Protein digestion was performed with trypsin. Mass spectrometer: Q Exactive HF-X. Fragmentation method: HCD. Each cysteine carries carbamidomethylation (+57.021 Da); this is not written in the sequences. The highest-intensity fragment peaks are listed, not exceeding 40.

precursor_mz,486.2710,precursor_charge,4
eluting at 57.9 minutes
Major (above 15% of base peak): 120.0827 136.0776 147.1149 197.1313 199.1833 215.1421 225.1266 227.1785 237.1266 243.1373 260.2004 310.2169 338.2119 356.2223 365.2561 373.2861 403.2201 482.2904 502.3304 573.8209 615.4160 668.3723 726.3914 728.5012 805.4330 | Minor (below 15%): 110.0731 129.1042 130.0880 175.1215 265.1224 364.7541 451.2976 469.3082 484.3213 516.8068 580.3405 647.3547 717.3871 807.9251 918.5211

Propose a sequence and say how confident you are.
IITYGTFDLLHWGHIR
Certainty: 0.99

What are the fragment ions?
[(175.1215, "y1"), (482.2904, "y4"), (668.3723, "y5"), (805.4330, "y6"), (403.2201, "y6^2"), (918.5211, "y7"), (573.8209, "y9^2"), (647.3547, "y10^2"), (726.3914, "y12^2"), (807.9251, "y13^2"), (227.1785, "b2"), (717.3871, "y12-H2O^2"), (310.2169, "b3-H2O"), (199.1833, "a2"), (110.0731, "imm. H"), (120.0827, "imm. F"), (136.0776, "imm. Y")]
Probably mixed in: ELILEIIK (2+), giving y1 147.1149, b2 243.1373, y2 260.2004, b3 356.2223, y3 373.2861, b4 469.3082, y4 502.3304, y5 615.4160, y6 728.5012